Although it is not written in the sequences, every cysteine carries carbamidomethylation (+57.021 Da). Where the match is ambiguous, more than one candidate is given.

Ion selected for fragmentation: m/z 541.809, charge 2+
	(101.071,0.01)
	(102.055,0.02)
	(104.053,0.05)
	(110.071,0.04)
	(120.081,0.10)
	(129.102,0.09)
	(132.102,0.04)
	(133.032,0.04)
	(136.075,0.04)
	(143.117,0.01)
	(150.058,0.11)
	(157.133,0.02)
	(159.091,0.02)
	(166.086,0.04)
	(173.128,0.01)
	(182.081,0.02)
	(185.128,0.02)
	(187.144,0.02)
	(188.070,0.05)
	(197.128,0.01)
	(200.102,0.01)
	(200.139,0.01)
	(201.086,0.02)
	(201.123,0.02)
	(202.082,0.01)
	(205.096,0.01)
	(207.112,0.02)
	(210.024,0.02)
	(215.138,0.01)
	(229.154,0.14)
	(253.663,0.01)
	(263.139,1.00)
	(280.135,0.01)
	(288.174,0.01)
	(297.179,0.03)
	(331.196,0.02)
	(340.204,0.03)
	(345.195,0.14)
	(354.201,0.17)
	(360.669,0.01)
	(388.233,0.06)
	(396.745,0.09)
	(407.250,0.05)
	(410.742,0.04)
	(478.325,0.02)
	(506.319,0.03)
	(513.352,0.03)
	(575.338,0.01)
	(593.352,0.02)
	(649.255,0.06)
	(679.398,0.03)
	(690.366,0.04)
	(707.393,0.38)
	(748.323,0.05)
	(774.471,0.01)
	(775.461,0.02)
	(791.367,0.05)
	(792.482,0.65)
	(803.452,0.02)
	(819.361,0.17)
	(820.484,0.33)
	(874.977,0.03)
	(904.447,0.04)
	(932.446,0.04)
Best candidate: RLHVSNIPF
Est. probability: 99%
Mods: none
Chemical formula: C50H79N15O12
Matched intensity: 67%
Bond coverage: 6 of 8
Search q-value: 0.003
Measured neutral mass: 1081.603 Da
Cleavage: one end was not made by the enzyme
Residues the ladder does not order: R1-H3
Peak annotations: 110.071 (immonium H), 120.081 (immonium F), 166.086 (y1), 202.082 (int SN), 253.663 (b4(2+)), 263.139 (y2), 288.174 (b5-H2O(2+)), 297.179 (b5(2+)), 345.195 (b6-H2O(2+)), 354.201 (b6(2+)), 407.250 (b3), 410.742 (b7(2+)), 478.325 (a4), 506.319 (b4), 575.338 (b5-H2O), 593.352 (b5), 679.398 (a6), 690.366 (b6-NH3), 707.393 (b6), 792.482 (a7), 803.452 (b7-NH3), 820.484 (b7)

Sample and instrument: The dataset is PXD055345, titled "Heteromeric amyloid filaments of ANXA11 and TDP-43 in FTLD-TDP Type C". Sampled organism(s): Homo sapiens. Recorded for this sample: material: prefrontal cortex, sarkosyl-insoluble filament extract; clinical group: FTLD-TDP type C; extract: sarkosyl-insoluble, chymotrypsin digest; fraction: 1. The digest was prepared with chymotrypsin. Mass spectrometer Q Exactive Plus, fragmentation HCD.